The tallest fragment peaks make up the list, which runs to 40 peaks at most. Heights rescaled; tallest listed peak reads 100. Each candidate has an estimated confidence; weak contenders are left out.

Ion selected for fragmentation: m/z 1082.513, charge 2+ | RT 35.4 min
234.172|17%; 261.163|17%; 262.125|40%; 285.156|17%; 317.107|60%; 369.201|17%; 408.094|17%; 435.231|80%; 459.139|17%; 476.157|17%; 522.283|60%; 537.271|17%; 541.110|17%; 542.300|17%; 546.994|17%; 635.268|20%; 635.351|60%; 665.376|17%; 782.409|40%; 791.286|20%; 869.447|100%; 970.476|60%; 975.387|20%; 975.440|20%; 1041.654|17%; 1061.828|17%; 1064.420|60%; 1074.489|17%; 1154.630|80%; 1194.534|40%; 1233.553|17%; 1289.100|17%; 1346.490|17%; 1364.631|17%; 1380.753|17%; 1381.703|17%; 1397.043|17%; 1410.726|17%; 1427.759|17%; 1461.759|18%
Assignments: 435.23 (y3 +PYR), 635.35 (y5 +IS), 782.41 (y6 +F), 869.45 (y7 +S), 542.30 (y9^2 +LT), 1154.63 (y10 +A), 1427.76 (y12 +C[+57.0215]I), 261.16 (b2 +LF), 1194.53 (b10), 1410.73 (y12-NH3), 1064.42 (b9-NH3)
Ranking:
  LFNDSC[+57.0215]C[+57.0215]IALTSFISPYR	confident
Calculated monoisotopic mass: 2163.0129 Da
Matched intensity: 45%
Bonds covered: 9 of 17
Stretches of unproven order: L1-F2, N3-C6, C7-I8, I14-S15, P16-R18

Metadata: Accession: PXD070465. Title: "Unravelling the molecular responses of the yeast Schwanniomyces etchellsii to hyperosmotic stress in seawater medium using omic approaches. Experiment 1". Sample details: organism: Schwanniomyces etchellsii; strain: CECT 11406; material: yeast cells. Protein cleavage by trypsin. The instrument used was TripleTOF 6600+.